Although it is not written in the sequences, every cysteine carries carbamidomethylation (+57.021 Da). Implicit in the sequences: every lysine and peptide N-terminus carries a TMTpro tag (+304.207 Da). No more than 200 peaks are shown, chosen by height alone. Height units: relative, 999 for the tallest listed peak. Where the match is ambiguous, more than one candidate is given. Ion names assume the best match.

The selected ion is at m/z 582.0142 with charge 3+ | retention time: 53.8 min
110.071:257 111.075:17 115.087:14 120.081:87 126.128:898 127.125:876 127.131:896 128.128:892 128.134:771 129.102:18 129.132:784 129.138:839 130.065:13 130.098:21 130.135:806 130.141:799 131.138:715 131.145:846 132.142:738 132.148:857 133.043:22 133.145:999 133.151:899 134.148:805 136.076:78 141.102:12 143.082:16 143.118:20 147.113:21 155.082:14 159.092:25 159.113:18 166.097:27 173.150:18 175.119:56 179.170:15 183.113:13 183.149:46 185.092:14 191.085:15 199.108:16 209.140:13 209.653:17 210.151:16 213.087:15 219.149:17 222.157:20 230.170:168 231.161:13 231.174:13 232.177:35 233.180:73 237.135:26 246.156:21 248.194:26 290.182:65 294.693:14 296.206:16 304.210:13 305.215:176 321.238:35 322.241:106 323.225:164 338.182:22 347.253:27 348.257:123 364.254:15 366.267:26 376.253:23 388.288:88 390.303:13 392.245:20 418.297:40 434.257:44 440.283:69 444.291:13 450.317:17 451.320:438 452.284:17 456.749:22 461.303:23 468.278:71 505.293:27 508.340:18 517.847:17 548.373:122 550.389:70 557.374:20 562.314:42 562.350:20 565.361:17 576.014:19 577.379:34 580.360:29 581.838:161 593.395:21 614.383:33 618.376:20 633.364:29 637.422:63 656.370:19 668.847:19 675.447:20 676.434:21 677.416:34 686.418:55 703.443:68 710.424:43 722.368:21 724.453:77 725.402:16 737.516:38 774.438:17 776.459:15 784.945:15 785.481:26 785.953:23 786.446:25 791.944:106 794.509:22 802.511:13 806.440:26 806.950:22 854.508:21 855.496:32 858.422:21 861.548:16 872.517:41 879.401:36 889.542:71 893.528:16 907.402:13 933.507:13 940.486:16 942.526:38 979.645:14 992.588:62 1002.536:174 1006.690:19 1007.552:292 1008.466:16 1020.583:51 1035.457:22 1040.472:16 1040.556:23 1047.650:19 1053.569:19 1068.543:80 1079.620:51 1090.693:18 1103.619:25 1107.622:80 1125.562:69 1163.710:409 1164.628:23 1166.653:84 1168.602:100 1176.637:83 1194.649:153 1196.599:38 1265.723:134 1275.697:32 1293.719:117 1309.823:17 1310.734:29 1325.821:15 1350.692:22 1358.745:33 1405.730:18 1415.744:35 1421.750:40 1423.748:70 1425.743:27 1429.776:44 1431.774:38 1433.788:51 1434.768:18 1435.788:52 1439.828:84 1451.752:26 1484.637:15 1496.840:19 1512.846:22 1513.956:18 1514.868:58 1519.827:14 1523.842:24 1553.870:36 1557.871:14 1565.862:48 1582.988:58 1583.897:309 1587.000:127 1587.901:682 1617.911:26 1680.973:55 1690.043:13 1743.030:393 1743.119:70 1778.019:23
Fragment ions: 126.128 [tag reporter], 127.125 [tag reporter], 127.131 [tag reporter], 128.128 [tag reporter], 128.134 [tag reporter], 129.132 [tag reporter], 129.138 [tag reporter], 130.135 [tag reporter], 130.141 [tag reporter], 131.138 [tag reporter], 131.145 [tag reporter], 132.142 [tag reporter], 132.148 [tag reporter], 133.145 [tag reporter], 133.151 [tag reporter], 134.148 [tag reporter], 231.161 [b1²⁺], 305.215 [whole tag], 451.320 [y1], 550.389 [y2], 557.374 [b2-NH3], 576.014 [precursor-H2O³⁺], 633.364 [y9-H2O²⁺], 637.422 [y3], 675.447 [a3], 686.418 [b3-NH3], 703.443 [b3], 724.453 [y4], 785.481 [b4-NH3], 802.511 [b4], 855.496 [y5], 861.548 [a5], 872.517 [b5-NH3], 889.542 [b5], 942.526 [y6], 992.588 [a6], 1020.583 [b6], 1079.620 [a7], 1107.622 [b7], 1166.653 [a8], 1176.637 [b8-H2O], 1194.649 [b8], 1265.723 [a9], 1275.697 [b9-H2O], 1293.719 [b9]
Candidate sequences:
* RIEVSMSSVK - 0.99
Modified residues: only the fixed ones
Chemical formula: C63[13C]14H136N16[15N]4O22S
Theoretical neutral mass: 1743.0210 Da
Precursor error: -0.1 ppm
Bond coverage: 8 of 9
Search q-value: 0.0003
Source protein: Galectin-3-binding protein (Lgals3bp, O70513)
Position in protein: 216-225
Protein's organism: Rattus norvegicus
Residues whose order the peaks leave open: I2-E3

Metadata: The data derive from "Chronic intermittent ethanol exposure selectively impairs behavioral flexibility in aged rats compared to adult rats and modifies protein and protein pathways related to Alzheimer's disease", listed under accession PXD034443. The sample analysed here came from Rattus norvegicus. The peptides result from digestion with trypsin. Instrument for these spectra: Q Exactive HF.